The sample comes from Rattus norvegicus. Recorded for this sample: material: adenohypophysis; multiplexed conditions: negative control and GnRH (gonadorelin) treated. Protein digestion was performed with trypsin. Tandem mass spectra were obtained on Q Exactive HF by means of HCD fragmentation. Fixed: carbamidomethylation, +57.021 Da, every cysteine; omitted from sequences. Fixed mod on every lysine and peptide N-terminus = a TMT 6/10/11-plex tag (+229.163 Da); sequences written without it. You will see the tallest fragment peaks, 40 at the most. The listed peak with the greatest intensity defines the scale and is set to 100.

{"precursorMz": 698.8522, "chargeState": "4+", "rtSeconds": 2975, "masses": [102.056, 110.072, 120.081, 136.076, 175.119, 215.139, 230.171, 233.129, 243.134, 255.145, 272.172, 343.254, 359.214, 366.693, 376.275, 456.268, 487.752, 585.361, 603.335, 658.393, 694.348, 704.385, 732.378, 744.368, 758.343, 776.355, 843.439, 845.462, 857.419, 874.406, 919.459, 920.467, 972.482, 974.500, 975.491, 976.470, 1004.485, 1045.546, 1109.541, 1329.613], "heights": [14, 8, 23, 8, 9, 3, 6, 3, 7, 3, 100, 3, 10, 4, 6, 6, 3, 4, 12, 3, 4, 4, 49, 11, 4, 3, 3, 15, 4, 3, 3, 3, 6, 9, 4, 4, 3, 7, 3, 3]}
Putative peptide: EPFELEAFYTNLHEVPYPDPR, 99%
Molecular formula: C128[13C]4H187N28[15N]O38 | Calculated monoisotopic mass: 2791.3696 Da | Mass error: +3.6 ppm | Taxon: Rattus norvegicus
Annotation: 175.119 [y_1], 272.172 [y_2], 744.368 [y_6], 843.439 [y_7], 972.482 [y_8], 1109.541 [y_9], 359.214 [b_1], 456.268 [b_2], 603.335 [b_3], 732.378 [b_4], 845.462 [b_5], 974.500 [b_6], 1045.546 [b_7], 255.145 [y_2-NH3], 704.385 [a_4], 694.348 [precursor-H2O^4], 215.139 [EL-CO internal], 243.134 [EL internal], 102.056 [immonium E], 110.072 [immonium H], 120.081 [immonium F], 136.076 [immonium Y], 230.171 [intact tag]